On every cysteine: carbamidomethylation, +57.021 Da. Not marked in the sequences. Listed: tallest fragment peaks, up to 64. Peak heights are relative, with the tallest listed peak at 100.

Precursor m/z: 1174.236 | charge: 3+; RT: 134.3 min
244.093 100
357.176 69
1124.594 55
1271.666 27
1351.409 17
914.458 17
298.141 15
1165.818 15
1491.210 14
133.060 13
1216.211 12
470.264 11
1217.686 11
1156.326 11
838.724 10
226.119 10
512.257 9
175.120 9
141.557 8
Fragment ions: y1 = 175.120, y4 = 512.257, y8 = 914.458, y10 = 1124.594, y11 = 1271.666, b2 = 244.093, b3 = 357.176, b4 = 470.264, int. PEA = 298.141
Best hit: DQILAGSPEAFFVLNADVCSDFPLSAMLEAHR
Estimated confidence: good
Other candidates: n/a
Modified residues: only the fixed ones | Calculated monoisotopic mass: 3519.6803 Da | Intensity explained: 72% | Bonds covered: 8 of 31 | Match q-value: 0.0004 | Protein match: Mannose-1-phosphate guanylyltransferase regulatory subunit alpha (GMPPA, Q96IJ6)

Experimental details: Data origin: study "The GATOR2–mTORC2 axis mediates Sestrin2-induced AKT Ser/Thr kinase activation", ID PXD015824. organism=Homo sapiens. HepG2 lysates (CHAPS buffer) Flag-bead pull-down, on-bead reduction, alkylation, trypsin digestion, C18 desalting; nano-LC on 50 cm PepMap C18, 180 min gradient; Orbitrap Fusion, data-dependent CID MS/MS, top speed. Sample conditions: strain: HepG2; material: cell lysate; extract: anti-Flag pull-down; time: 24 h after adenovirus. Peptides were generated by digestion with trypsin. The peptide ions were fragmented by HCD; the mass spectrometer was Orbitrap Fusion.